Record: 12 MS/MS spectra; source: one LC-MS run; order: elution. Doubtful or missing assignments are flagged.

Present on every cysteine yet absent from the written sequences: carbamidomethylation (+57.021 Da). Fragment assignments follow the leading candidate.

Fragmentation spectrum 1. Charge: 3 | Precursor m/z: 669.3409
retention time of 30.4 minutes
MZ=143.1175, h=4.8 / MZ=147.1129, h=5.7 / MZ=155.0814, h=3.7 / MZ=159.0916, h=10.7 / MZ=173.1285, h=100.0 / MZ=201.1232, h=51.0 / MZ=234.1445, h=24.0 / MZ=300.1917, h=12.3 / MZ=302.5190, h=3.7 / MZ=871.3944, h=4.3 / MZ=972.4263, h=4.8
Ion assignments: 147.1129 = y1 +K; 234.1445 = y2 +S; 201.1232 = b2 +SI; 300.1917 = b3 +V; 173.1285 = a2
Likeliest peptide: SIVAAGEHYAGRNEAFVSK
Conf.: 60%

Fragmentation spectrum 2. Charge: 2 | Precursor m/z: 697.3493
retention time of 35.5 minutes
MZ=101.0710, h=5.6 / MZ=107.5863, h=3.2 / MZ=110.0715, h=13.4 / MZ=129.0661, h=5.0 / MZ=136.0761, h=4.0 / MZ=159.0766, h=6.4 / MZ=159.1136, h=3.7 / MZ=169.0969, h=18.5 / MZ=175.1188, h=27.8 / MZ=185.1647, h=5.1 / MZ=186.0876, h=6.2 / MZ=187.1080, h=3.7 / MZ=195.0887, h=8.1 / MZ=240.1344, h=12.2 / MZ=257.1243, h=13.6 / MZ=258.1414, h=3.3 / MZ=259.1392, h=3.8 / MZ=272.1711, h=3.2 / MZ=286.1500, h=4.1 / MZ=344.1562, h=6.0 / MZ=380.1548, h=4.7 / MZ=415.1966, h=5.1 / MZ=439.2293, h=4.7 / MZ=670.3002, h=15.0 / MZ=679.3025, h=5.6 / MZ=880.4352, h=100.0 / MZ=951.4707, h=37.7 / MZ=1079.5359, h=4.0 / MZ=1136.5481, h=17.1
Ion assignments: 175.1188 = y1 +R; 670.3002 = y5; 880.4352 = y7 +PI; 951.4707 = y8 +A; 1079.5359 = y9 +Q; 1136.5481 = y10 +G; 187.1080 = b2 +VS; 258.1414 = b3 +A; 169.0969 = b2-18; 240.1344 = b3-18; 159.1136 = a2; 129.0661 = int. AG; 159.0766 = int. SA; 186.0876 = int. GQ; 257.1243 = int. AGQ; 344.1562 = int. SAGQ; 101.0710 = immonium Q; 136.0761 = immonium Y
Likeliest peptide: VSAGQAPIMSYNR
Conf.: 99%
Modifications: none | Theoretical neutral mass: 1392.6820 Da | Precursor mass error: +1.5 ppm | Matched intensity: 83%

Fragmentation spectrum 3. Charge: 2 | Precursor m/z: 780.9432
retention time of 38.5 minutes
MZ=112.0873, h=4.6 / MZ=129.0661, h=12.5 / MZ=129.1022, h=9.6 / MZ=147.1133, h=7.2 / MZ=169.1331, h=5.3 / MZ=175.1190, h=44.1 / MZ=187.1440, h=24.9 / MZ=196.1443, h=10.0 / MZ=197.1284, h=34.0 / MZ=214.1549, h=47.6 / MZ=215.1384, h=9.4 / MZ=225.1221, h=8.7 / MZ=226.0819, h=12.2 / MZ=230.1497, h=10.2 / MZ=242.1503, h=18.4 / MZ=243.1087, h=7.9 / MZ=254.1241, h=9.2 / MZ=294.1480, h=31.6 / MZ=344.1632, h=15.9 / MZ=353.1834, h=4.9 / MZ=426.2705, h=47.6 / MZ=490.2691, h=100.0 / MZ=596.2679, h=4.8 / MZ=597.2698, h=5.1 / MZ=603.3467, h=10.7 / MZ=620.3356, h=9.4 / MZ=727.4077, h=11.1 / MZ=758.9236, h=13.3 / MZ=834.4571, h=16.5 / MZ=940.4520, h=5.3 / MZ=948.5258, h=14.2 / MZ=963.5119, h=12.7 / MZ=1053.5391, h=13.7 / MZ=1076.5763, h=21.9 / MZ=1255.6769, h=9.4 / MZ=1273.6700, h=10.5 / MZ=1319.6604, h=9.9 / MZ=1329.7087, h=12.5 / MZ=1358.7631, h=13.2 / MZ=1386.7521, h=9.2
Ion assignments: 175.1190 = y1 +R; 620.3356 = y6; 834.4571 = y8 +TI; 963.5119 = y9 +E; 215.1384 = b2 +TI; 727.4077 = b6; 1273.6700 = b12; 1386.7521 = b13 +I; 1329.7087 = y12-17; 197.1284 = b2-18; 187.1440 = a2; 1358.7631 = a13; 112.0873 = immonium R-17
Likeliest peptide: TINRLETITSGSIR
Conf.: 99%
Modifications: none | Theoretical neutral mass: 1559.8631 Da | Precursor mass error: +5.6 ppm | Matched intensity: 31%

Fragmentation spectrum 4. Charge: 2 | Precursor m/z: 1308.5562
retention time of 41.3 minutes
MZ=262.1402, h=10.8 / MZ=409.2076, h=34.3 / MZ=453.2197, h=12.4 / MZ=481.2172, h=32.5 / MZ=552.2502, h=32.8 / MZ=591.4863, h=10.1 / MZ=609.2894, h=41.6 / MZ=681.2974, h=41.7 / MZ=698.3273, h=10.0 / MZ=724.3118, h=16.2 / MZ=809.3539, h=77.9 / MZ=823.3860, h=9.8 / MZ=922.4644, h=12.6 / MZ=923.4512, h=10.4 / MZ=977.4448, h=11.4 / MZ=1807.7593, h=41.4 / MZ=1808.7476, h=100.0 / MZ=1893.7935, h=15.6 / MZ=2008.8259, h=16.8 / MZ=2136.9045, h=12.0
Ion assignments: 262.1402 = y2 +DK; 409.2076 = y3 +F; 609.2894 = y5 +AE; 724.3118 = y6 +D; 823.3860 = y7 +V; 922.4644 = y8 +V; 1807.7593 = y16; 481.2172 = b5; 552.2502 = b6 +A; 681.2974 = b7 +E; 809.3539 = b8 +Q; 977.4448 = b10 +PA; 453.2197 = a5
Likeliest peptide: ANASHAEQPAQDDEDDVVDAEFDK
Conf.: 90%
Modifications: none | Theoretical neutral mass: 2615.0896 Da | Precursor mass error: +3.2 ppm | Matched intensity: 68%

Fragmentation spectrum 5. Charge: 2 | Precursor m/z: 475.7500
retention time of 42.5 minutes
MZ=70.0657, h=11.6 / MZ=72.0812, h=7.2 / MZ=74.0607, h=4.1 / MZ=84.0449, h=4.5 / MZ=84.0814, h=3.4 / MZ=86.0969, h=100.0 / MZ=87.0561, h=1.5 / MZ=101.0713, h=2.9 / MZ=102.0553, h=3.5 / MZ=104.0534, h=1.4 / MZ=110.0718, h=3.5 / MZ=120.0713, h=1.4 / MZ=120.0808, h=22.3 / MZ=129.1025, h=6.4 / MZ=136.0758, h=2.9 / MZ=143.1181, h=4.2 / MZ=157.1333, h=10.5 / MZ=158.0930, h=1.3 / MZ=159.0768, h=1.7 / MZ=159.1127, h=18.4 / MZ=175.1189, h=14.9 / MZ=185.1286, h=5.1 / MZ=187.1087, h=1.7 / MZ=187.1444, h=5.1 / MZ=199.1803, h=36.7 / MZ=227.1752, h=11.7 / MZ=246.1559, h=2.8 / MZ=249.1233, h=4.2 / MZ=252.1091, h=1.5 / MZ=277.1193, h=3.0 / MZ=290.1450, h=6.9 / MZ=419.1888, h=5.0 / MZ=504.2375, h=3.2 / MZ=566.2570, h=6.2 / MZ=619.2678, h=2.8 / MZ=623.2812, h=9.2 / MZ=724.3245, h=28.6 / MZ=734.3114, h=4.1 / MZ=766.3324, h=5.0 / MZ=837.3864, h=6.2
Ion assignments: 175.1189 = y1 +R; 290.1450 = y2 +D; 419.1888 = y3 +E; 566.2570 = y4 +F; 623.2812 = y5 +G; 724.3245 = y6 +T; 227.1752 = b2 +LL; 158.0930 = y1-17; 199.1803 = a2; 159.0768 = int. TG; 249.1233 = int. FE-28; 277.1193 = int. FE; 74.0607 = immonium T; 84.0449 = immonium E-18; 86.0969 = immonium L/I; 102.0553 = immonium E; 120.0808 = immonium F
Likeliest peptide: LLTGFEDR
Conf.: 99%
Modifications: none | Theoretical neutral mass: 949.4869 Da | Precursor mass error: -1.5 ppm | Matched intensity: 70%

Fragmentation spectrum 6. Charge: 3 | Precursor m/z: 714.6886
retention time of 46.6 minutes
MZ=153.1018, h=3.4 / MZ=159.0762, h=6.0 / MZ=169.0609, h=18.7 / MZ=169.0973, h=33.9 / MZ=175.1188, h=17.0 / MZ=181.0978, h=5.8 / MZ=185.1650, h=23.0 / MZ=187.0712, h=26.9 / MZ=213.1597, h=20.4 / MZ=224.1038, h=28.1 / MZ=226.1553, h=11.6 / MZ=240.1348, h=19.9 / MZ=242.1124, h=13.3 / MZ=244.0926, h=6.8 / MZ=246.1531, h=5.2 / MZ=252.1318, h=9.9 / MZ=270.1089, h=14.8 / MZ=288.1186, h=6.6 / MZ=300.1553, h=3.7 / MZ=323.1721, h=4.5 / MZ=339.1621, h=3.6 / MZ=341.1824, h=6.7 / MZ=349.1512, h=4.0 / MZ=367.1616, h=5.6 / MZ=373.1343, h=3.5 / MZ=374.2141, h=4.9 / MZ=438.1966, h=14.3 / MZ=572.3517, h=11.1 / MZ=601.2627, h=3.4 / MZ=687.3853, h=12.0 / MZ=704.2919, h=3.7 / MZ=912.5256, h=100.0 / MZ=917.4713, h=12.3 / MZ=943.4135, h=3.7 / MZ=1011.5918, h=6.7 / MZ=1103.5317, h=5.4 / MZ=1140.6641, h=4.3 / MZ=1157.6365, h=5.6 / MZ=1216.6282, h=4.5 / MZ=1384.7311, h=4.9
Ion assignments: 175.1188 = y1 +R; 246.1531 = y2 +A; 374.2141 = y3 +Q; 572.3517 = y5 +VV; 912.5256 = y8 +PKD; 1011.5918 = y9 +V; 187.0712 = b2 +EG; 288.1186 = b3 +T; 169.0609 = b2-18; 270.1089 = b3-18; 367.1616 = b4-18; 438.1966 = b5-18; 159.0762 = a2; 169.0973 = int. PA; 226.1553 = int. PK; 240.1348 = int. PAA; 244.0926 = int. DQ; 341.1824 = int. PKD; 373.1343 = int. EDQ; 601.2627 = int. PAATME
Likeliest peptide: EGTPAATMEDQVPKDVVQAR
Conf.: 90%
Modifications: none | Theoretical neutral mass: 2141.0423 Da | Precursor mass error: +0.8 ppm | Matched intensity: 65%

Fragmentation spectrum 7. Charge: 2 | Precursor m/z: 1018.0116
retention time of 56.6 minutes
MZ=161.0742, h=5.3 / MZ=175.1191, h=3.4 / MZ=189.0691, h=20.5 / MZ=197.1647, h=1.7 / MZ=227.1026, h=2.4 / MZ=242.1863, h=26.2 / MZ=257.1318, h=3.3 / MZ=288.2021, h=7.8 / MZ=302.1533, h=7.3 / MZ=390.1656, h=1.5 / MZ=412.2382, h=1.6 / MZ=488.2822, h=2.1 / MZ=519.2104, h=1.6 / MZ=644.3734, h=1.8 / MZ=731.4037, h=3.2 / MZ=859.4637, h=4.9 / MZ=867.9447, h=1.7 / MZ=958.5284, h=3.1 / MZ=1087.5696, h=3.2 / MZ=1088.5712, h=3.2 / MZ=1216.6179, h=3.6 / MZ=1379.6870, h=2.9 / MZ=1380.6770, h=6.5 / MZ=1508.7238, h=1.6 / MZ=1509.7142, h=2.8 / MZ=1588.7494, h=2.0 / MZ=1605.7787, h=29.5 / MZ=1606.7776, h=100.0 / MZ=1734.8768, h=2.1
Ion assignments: 175.1191 = y1 +R; 288.2021 = y2 +I; 488.2822 = y4 +AE; 644.3734 = y6 +GV; 731.4037 = y7 +S; 859.4637 = y8 +Q; 958.5284 = y9 +V; 1087.5696 = y10 +E; 1216.6179 = y11 +E; 1379.6870 = y12 +Y; 1508.7238 = y13 +E; 1605.7787 = y14 +P; 189.0691 = b2 +GM; 302.1533 = b3 +L; 1588.7494 = y14-17; 412.2382 = b4-18; 161.0742 = a2; 227.1026 = int. PE; 242.1863 = int. LK; 390.1656 = int. PEY; 519.2104 = int. PEYE; 1088.5712 = y10 iso1; 1509.7142 = y13 iso1
Likeliest peptide: GMLKPEYEEVQSGVAEIR
Conf.: 99%
Modifications: none | Theoretical neutral mass: 2034.0092 Da | Precursor mass error: -0.3 ppm | Matched intensity: 55%

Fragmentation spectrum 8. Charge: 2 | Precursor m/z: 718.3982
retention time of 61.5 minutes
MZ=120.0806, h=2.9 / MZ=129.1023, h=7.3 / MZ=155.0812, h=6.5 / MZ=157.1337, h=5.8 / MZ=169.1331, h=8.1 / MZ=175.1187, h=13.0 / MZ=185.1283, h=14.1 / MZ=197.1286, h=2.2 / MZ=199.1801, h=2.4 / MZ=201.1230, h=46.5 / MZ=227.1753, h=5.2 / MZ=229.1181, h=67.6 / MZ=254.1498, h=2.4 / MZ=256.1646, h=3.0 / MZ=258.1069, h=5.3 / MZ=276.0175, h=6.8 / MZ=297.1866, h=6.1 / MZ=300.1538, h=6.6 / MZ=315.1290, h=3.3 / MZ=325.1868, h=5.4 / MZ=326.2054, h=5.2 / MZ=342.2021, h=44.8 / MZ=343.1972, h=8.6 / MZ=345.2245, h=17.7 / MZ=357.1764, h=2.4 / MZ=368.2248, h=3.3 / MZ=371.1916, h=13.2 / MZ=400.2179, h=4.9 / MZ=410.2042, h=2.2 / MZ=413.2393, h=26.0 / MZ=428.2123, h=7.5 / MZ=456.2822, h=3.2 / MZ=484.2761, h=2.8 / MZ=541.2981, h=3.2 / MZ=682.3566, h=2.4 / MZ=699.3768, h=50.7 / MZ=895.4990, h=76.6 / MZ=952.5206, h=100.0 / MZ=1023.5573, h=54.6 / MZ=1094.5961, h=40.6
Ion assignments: 175.1187 = y1 +R; 345.2245 = y3 +AV; 699.3768 = y7; 895.4990 = y9 +PV; 952.5206 = y10 +G; 1023.5573 = y11 +A; 1094.5961 = y12 +A; 229.1181 = b2 +DI; 342.2021 = b3 +I; 413.2393 = b4 +A; 484.2761 = b5 +A; 541.2981 = b6 +G; 682.3566 = y7-17; 201.1230 = a2; 456.2822 = a5; 155.0812 = int. GP; 157.1337 = int. IA-28; 169.1331 = int. PV-28; 185.1283 = int. IA; 197.1286 = int. PV; 199.1801 = int. II-28; 227.1753 = int. II; 254.1498 = int. GPV; 256.1646 = int. IAA; 258.1069 = int. AAD; 325.1868 = int. AGPV; 357.1764 = int. ADAV
Likeliest peptide: DIIAAGPVPAADAVR
Conf.: 99%
Modifications: none | Theoretical neutral mass: 1434.7831 Da | Precursor mass error: -0.9 ppm | Matched intensity: 89%

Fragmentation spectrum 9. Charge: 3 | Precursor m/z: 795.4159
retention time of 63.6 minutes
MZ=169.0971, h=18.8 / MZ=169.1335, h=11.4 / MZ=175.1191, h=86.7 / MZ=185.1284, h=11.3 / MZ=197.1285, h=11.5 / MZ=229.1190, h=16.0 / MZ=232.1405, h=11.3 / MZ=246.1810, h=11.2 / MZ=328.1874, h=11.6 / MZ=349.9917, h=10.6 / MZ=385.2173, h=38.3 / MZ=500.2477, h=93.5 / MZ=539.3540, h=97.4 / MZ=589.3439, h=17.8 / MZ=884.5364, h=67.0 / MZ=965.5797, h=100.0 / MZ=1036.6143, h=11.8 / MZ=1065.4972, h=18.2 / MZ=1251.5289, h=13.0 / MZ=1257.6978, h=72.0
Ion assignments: 175.1191 = y1 +R; 589.3439 = y5; 884.5364 = y8 +PVV; 1257.6978 = y13; 385.2173 = b3 +RID; 500.2477 = b4 +D; 169.0971 = int. AP; 169.1335 = int. PV-28; 185.1284 = int. AL; 197.1285 = int. PV; 229.1190 = int. ID
Likeliest peptide: RIDDALRGDDSGASAPVVPAFVR
Conf.: 90%
Modifications: none | Theoretical neutral mass: 2383.2244 Da | Precursor mass error: +0.6 ppm | Matched intensity: 61%

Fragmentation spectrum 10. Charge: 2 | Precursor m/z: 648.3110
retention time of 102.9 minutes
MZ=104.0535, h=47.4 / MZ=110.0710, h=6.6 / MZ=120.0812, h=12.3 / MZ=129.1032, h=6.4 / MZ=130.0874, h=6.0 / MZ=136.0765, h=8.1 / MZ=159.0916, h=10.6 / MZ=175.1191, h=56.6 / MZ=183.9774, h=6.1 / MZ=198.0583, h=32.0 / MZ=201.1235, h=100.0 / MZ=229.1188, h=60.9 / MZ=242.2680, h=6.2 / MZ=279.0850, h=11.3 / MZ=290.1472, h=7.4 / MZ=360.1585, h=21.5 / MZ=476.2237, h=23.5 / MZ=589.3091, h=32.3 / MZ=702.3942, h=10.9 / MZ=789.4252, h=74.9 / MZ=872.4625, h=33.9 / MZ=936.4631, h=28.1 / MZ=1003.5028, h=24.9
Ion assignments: 175.1191 = y1 +R; 290.1472 = y2 +D; 476.2237 = y3 +W; 589.3091 = y4 +L; 702.3942 = y5 +I; 789.4252 = y6 +S; 936.4631 = y7 +M[Oxidation]; 229.1188 = b2 +DL; 360.1585 = b3 +M; 872.4625 = y7-64; 1003.5028 = y8-64; 201.1235 = a2; 279.0850 = int. MM[Oxidation]; 104.0535 = immonium M; 159.0916 = immonium W
Likeliest peptide: DLMM[Oxidation]SILWDR
Conf.: 99%
Modifications: oxidation on M4 | Theoretical neutral mass: 1294.6050 Da | Precursor mass error: +1.9 ppm | Matched intensity: 87%

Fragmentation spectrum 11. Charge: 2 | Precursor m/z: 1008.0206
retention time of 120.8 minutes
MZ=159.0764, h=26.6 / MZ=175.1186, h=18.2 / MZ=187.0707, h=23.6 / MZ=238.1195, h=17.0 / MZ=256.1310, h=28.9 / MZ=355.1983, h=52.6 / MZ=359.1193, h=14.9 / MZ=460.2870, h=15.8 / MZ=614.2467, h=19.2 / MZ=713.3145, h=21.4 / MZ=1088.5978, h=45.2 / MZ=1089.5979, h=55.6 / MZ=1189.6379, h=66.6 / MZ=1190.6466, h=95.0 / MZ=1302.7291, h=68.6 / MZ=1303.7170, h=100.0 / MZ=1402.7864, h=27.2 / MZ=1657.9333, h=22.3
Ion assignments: 175.1186 = y1 +R; 460.2870 = y4 +ATL; 1088.5978 = y10; 1189.6379 = y11 +T; 1302.7291 = y12 +I; 187.0707 = b2 +DA; 359.1193 = b4 +GD; 614.2467 = b7 +PSA; 713.3145 = b8 +V; 159.0764 = a2; 238.1195 = int. PSA-18; 256.1310 = int. PSA; 355.1983 = int. PSAV; 1089.5979 = y10 iso1; 1190.6466 = y11 iso1
Likeliest peptide: DAGDPSAVITGILTEDATLR
Conf.: 90%
Modifications: none | Theoretical neutral mass: 2014.0219 Da | Precursor mass error: +2.4 ppm | Matched intensity: 79%

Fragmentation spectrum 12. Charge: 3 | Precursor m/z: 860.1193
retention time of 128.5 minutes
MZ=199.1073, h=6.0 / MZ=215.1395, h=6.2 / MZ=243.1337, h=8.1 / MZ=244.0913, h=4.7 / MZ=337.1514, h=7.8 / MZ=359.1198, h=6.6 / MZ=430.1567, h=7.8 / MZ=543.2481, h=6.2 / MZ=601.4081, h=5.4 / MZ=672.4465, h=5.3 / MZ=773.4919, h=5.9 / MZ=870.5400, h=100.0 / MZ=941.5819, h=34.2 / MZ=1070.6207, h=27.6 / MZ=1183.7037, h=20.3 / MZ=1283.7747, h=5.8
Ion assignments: 601.4081 = y5; 672.4465 = y6 +A; 773.4919 = y7 +T; 870.5400 = y8 +P; 941.5819 = y9 +A; 1070.6207 = y10 +E; 1183.7037 = y11 +L; 244.0913 = b3 +GAD; 359.1198 = b4 +D; 430.1567 = b5 +A; 543.2481 = b6 +I; 199.1073 = int. PT; 215.1395 = int. LE-28; 243.1337 = int. LE
Likeliest peptide: GADDAIFLSSDGFVLEAPTASLILR
Conf.: 90%
Modifications: none | Theoretical neutral mass: 2577.3326 Da | Precursor mass error: +1.3 ppm | Matched intensity: 95%

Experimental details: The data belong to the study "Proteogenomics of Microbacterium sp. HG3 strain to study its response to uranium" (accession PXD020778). The sample material stems from Microbacterium sp. The study examines the proteome of Microbacterium sp. HG3 exposed to 10 µM uranyl nitrate compared with unexposed control cultures. Samples were taken 30 min, 4 h and 24 h after exposure, and spectra were searched against a protein database derived from the strain's complete genome. Conditions of this sample: strain: HG3. enzyme=trypsin. Tandem mass spectra were obtained on Q Exactive HF.